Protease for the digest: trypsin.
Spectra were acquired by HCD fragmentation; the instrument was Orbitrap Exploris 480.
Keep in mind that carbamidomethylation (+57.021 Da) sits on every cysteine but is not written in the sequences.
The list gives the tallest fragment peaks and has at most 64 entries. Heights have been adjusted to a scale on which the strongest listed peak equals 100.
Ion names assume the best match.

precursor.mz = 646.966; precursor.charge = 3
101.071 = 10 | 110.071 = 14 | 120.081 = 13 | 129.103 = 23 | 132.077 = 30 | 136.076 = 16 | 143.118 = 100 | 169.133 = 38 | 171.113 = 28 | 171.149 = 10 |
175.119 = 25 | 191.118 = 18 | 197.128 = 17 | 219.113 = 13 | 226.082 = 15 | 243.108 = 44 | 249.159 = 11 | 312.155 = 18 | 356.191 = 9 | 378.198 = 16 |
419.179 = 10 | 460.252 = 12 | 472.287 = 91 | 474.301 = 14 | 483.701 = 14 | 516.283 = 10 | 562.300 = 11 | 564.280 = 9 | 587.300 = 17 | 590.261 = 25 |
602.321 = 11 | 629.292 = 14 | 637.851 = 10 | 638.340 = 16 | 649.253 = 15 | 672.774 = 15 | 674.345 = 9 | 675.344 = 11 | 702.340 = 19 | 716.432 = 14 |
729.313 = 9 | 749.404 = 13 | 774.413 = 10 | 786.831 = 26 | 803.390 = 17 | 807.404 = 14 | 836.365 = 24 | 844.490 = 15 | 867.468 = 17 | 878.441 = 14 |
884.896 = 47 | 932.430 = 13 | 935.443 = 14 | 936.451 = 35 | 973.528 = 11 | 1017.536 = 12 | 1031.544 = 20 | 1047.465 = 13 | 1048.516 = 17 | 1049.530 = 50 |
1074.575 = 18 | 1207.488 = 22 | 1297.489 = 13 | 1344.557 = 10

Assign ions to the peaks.
- y1 +R, 175.119
- y4 +PLS, 472.287
- y6 +DD, 702.340
- y7 +T, 803.390
- y8 +E, 932.430
- y9 +D, 1047.465
- y10 +C, 1207.488
- y11 +H, 1344.557
- y11^2, 672.774
- y12^2 +I, 729.313
- y13^2 +D, 786.831
- y14^2 +V, 836.365
- y15^2 +P, 884.896
- y15^3, 590.261
- b2 +GL, 171.113
- a2, 143.118
- int. PVD, 312.155
- int. PVDIH, 562.300
- imm(H), 110.071

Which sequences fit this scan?
GLPVDIHCDETDDPLSR (99%)
Probably co-isolated: AFTEQEISVLR (2+, m/z 646.85): b2 219.113, y4 474.301, y6 716.432, y7 844.490, y8 973.528, y9 1074.575